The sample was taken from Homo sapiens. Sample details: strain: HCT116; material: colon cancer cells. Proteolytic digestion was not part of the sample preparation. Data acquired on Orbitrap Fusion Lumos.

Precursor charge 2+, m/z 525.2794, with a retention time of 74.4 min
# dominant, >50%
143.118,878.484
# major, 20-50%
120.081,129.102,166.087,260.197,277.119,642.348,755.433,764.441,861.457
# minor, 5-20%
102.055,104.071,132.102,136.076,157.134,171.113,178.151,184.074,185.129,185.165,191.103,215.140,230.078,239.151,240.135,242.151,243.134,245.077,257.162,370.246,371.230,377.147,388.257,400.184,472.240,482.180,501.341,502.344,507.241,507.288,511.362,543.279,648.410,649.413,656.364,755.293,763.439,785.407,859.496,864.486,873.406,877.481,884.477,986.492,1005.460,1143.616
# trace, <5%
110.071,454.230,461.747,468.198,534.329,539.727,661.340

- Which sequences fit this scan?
    DEKVAVLEF (99%)

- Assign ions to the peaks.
  166.087: y1; 245.077: b2; 472.240: b4; 543.279: b5; 642.348: b6; 755.433: b7; 884.477: b8; 277.119: y2-H2O; 454.230: b4-H2O; 102.055: immonium E; 120.081: immonium F
Probably co-isolated: GLNDFIQKI, 2+, precursor 524.30. Ions: 132.102: y1; 171.113: b2; 260.197: y2; 388.257: y3; 400.184: b4; 501.341: y4; 648.410: y5; 763.439: y6; 877.481: y7